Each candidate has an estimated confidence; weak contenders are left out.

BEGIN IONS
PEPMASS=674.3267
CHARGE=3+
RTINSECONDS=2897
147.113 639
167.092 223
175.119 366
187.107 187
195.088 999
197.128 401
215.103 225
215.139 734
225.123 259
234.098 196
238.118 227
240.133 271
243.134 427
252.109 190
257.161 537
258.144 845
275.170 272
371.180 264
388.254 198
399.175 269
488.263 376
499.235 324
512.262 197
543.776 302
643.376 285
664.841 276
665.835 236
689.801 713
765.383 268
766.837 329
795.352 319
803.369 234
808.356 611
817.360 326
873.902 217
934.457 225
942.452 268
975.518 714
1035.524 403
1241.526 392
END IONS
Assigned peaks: y(1) 147.113, y(2) 275.170, y(3) 388.254, y(6) 643.376, y(17) 2+ 942.452, b(2) 195.088, b(3) 252.109, b(4) 399.175, b(5) 512.262, b(12) 2+ 689.801, b(14) 2+ 766.837, b(15) 2+ 817.360, b(16) 2+ 873.902, y(2)-H2O 257.161, y(2)-NH3 258.144, b(3)-H2O 234.098, b(15)-H2O 2+ 808.356, a(2) 167.092, a(4) 371.180, internal TL-H2O 197.128, internal TL 215.139
Hits:
#1 HGGFLSC(cam)SDRFNPGTLQK (0.99)
Elemental formula: C87H133N27O27S
Error: -0.1 ppm
Intensity explained: 59%
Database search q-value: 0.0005
Protein: alpha-L-fucosidase (DPMN_150075, A0A9D4J1P8)
Location: 258-275
Taxon: Dreissena polymorpha
Observed mass: 2019.958 Da
Order not fixed by the main ion series: S6-N12, P13-G14

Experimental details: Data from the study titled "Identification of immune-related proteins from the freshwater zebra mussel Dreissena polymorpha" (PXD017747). Material from Dreissena polymorpha was analysed. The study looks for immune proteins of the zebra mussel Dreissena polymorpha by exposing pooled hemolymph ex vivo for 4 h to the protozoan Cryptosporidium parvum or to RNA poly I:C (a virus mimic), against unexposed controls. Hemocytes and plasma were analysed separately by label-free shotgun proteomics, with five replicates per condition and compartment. The digest was prepared with trypsin. Data were collected on Q Exactive HF.